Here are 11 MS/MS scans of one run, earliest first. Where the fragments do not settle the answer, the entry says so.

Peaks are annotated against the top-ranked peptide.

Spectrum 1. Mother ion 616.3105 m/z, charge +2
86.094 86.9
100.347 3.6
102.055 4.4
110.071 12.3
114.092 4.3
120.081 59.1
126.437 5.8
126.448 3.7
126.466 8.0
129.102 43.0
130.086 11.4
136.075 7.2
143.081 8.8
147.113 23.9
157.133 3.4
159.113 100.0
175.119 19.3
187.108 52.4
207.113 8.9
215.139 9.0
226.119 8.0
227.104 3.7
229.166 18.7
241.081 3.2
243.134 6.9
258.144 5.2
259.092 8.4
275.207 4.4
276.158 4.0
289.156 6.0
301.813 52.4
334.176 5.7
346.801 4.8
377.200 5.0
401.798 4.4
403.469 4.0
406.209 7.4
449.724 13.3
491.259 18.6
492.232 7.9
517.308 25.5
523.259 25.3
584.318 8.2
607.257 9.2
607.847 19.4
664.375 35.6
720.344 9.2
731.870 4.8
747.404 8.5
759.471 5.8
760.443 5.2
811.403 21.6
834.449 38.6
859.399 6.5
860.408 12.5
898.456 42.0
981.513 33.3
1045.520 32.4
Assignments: no ion series assigned
Candidates, best first: no confident match
Precursor neutral mass: 1230.606 Da

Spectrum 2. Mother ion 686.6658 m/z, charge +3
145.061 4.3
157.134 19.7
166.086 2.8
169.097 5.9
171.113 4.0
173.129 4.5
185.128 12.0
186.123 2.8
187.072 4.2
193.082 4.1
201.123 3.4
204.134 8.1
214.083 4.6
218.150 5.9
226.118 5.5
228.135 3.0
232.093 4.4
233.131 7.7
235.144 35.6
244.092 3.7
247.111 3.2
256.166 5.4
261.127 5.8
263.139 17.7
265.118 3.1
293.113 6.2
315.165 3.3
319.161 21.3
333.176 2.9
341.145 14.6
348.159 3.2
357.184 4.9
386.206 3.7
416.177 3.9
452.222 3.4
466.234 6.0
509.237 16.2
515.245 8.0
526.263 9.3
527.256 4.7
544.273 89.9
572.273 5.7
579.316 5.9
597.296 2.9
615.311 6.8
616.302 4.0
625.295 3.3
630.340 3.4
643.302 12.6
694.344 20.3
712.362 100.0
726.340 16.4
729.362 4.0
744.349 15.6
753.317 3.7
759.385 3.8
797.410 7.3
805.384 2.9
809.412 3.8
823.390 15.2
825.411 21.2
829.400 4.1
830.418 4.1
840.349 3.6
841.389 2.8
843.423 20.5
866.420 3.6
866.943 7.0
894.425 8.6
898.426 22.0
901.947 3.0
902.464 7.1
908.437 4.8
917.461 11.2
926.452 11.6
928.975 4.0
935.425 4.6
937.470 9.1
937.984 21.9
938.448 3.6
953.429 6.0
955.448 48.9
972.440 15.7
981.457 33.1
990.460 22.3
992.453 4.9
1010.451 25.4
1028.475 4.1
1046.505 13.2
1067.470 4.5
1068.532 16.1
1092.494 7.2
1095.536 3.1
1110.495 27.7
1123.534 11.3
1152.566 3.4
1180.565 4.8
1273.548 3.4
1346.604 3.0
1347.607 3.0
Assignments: no ion series assigned
Candidates, best first: unknown
Precursor neutral mass: 2056.976 Da
A peptide near this m/z would explain some peaks: VYESAEDLTM(+15.99)AK/2 at m/z 686.82, with y2 at 218.15, b2 at 263.14, y4 at 466.23, y5 at 579.32, y6 at 694.34, y7 at 823.39, y8 at 894.43, y9 at 981.46, y10 at 1110.50

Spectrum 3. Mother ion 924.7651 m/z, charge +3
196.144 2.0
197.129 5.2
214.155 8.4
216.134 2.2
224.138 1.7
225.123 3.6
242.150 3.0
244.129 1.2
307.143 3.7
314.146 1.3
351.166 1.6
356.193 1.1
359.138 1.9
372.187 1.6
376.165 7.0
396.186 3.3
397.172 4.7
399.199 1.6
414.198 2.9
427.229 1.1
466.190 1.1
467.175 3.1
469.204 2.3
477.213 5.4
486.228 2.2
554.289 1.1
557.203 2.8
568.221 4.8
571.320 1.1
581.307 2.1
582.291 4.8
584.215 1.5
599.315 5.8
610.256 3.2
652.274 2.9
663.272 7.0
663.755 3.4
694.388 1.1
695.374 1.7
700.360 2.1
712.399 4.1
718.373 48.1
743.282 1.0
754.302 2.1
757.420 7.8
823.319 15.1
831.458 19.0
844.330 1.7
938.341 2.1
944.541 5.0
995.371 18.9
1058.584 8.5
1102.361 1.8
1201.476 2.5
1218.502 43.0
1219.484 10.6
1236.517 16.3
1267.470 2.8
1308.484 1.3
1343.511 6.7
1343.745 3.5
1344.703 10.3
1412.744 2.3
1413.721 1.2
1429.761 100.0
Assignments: no ion series assigned
Candidates, best first: unknown
Precursor neutral mass: 2771.273 Da

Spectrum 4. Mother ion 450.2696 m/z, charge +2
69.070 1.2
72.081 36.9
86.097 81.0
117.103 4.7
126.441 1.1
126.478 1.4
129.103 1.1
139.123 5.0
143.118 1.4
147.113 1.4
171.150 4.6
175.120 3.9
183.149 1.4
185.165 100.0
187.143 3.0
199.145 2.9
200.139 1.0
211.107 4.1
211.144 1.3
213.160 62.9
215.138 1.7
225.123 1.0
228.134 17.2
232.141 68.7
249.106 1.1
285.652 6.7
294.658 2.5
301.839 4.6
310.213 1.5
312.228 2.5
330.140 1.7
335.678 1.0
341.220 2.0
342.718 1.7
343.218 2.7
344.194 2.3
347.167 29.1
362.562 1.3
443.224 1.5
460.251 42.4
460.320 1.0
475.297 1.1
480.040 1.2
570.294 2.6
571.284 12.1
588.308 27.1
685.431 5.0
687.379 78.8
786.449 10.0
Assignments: a2 at 185.17, Imm-L/I at 86.10, y6 at 687.38, b2 at 213.16, Imm-V at 72.08, y5 at 588.31, y5-NH3 at 571.28, y7 at 786.45, y5-H2O^2 at 285.65, internal VV-CO at 171.15, y1 at 175.12, internal VV at 199.15, y5-H2O at 570.29, b3 at 312.23, y5^2 at 294.66, y6^2 at 344.19, y6-NH3^2 at 335.68
Candidates, best first:
1) LVVDIGQR | 0.25
2) anything else | 0.75
Precursor neutral mass: 898.525 Da

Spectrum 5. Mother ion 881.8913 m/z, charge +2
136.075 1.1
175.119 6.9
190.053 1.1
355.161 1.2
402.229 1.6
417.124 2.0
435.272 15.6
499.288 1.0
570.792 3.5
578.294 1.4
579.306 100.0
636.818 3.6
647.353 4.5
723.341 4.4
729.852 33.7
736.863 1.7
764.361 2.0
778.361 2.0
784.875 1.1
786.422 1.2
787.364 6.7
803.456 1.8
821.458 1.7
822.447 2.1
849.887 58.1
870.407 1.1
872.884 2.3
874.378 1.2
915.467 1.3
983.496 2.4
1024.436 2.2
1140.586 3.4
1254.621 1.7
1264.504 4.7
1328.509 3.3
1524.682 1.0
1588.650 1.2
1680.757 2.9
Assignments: no ion series assigned
Candidates, best first: no peptide assigned
Precursor neutral mass: 1761.768 Da

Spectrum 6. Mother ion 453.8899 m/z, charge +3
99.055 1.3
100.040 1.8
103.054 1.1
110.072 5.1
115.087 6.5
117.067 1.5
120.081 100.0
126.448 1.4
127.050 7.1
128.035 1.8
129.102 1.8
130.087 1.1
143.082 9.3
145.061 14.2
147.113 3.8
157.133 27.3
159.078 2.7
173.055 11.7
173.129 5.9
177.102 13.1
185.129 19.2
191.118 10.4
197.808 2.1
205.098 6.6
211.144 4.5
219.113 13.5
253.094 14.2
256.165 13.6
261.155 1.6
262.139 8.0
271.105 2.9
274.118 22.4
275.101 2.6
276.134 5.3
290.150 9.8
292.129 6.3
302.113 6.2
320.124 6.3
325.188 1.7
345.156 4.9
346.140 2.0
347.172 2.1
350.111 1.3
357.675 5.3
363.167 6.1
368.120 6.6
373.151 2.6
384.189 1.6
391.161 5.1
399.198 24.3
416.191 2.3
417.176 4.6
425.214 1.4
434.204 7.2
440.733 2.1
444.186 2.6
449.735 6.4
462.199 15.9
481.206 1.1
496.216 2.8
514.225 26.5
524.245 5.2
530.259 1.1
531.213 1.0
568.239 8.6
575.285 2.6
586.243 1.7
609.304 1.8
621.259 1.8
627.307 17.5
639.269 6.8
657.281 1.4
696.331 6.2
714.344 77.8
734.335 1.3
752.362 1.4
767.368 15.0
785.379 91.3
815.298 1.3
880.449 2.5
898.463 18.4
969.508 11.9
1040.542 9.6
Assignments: a2 at 157.13, b2 at 185.13, y4 at 462.20, b8-NH3 at 767.37, b3 at 256.17, y2 at 290.15, y4-H2O at 444.19, y5 at 575.29, b9-NH3 at 880.45
Candidates, best first:
1) ALAALDDNLGDDR as its M+1 isotope | 0.50
2) anything else | 0.50
Precursor neutral mass: 1358.648 Da (M+1 peak)

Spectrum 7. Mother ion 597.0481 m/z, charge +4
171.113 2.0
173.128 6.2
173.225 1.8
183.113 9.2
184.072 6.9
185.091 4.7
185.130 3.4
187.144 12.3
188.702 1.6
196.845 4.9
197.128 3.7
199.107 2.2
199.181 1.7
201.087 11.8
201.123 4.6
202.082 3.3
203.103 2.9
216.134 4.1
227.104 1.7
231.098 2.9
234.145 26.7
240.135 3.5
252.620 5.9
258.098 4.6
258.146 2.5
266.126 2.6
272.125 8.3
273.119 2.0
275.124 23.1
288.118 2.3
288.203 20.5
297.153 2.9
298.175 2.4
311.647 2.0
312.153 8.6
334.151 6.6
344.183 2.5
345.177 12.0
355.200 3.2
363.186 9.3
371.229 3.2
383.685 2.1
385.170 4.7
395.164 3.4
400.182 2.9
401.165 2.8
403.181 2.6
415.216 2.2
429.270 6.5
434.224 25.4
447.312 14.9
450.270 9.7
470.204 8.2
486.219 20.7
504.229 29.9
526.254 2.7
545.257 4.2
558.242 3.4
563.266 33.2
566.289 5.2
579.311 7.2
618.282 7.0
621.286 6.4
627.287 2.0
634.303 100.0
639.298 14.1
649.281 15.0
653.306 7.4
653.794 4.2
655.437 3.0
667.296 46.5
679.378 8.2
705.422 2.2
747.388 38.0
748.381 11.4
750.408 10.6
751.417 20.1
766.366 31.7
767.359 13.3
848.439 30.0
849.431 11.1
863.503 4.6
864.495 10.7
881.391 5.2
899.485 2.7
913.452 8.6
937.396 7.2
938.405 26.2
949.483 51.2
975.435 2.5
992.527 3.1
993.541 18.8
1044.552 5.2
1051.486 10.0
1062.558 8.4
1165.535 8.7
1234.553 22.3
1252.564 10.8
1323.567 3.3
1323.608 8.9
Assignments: no ion series assigned
Candidates, best first: no confident match
Precursor neutral mass: 2384.163 Da

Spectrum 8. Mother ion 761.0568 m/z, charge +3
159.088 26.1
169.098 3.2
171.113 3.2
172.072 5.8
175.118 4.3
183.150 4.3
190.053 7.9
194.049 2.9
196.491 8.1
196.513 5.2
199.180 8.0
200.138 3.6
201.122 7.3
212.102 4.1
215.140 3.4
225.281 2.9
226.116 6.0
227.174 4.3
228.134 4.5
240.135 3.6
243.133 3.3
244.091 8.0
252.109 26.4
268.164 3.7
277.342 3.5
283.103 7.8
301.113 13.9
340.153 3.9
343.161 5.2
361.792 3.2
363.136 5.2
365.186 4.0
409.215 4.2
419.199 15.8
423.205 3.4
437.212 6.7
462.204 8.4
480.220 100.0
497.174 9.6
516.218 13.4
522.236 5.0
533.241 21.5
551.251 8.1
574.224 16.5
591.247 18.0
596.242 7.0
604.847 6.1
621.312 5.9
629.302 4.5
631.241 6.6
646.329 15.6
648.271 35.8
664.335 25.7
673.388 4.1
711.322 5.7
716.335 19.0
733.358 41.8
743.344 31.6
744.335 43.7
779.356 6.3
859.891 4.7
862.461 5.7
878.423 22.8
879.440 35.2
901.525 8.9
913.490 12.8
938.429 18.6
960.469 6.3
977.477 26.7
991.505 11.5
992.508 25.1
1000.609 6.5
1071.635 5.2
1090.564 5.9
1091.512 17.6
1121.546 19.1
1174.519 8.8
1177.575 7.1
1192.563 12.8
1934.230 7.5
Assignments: no ion series assigned
Candidates, best first: no peptide assigned
Precursor neutral mass: 2280.149 Da

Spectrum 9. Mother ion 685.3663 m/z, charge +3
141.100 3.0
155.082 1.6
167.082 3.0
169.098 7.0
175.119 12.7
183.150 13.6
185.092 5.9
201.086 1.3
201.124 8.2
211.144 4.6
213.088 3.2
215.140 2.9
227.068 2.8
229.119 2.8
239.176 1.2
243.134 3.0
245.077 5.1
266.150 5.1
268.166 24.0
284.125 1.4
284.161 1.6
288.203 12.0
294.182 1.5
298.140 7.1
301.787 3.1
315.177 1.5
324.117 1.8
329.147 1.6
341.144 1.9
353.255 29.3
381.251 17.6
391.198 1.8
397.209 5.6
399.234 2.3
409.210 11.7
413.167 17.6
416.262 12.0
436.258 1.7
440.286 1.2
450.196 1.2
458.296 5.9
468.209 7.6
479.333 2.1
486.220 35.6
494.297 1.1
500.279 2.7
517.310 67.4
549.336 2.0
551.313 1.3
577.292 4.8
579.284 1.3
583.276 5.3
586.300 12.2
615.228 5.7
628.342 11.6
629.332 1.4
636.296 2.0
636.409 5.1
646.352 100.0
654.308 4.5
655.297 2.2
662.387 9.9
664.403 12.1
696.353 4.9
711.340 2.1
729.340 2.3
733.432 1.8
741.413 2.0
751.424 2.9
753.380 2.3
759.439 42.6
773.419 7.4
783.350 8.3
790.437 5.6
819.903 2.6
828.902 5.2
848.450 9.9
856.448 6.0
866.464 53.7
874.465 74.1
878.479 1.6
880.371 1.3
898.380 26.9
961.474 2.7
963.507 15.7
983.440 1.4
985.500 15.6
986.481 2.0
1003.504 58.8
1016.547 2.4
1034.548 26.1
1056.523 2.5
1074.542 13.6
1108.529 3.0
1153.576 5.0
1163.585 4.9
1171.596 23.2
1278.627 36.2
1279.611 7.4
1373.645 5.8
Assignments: no ion series assigned
Candidates, best first: no reliable match
Precursor neutral mass: 2053.077 Da

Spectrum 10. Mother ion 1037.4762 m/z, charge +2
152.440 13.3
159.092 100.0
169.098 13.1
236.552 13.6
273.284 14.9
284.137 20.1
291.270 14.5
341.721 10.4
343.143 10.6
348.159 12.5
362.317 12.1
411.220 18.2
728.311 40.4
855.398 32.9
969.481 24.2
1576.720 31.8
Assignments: no ion series assigned
Candidates, best first: no peptide assigned
Precursor neutral mass: 2072.938 Da

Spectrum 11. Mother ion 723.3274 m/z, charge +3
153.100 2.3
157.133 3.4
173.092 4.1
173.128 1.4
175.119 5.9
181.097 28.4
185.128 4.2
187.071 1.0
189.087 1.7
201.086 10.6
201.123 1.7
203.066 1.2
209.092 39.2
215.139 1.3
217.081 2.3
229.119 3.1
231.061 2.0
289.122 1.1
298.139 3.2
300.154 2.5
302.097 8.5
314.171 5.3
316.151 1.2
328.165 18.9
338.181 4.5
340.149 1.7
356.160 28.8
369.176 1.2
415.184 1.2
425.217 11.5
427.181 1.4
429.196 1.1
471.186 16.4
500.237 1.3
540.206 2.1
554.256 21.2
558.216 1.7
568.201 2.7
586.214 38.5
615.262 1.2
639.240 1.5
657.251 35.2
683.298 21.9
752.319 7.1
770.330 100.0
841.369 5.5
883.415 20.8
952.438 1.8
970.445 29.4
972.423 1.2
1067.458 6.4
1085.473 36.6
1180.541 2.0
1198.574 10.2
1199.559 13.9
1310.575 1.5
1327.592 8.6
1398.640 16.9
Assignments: y6 at 770.33, y8 at 970.45, b14 at 1398.64, y6-H2O at 752.32, y9-NH3 at 1067.46, y1 at 175.12, y2 at 338.18, b2 at 229.12, b12-H2O at 1180.54, y8-H2O at 952.44, a2 at 201.12
Candidates, best first:
1) DLGGPIDGFDPNISNGTC(+57.02)YR | 0.35
2) anything else | 0.65
Precursor neutral mass: 2166.960 Da

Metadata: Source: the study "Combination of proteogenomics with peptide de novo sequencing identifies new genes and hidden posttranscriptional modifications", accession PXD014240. The biological material was derived from Sordaria macrospora. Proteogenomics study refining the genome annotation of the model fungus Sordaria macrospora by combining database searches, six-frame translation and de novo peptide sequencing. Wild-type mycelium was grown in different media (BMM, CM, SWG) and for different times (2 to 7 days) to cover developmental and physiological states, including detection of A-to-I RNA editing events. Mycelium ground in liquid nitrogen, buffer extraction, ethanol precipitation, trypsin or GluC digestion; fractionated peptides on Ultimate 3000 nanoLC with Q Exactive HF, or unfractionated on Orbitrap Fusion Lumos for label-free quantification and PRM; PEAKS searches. Recorded for this sample: strain: R19027 (wild type); genotype: wild type; genome: PRJNA391581; material: mycelium; time: 7 days; medium: BMM liquid medium; method: trypsin digestion, pH 8. Cleavage enzyme: trypsin.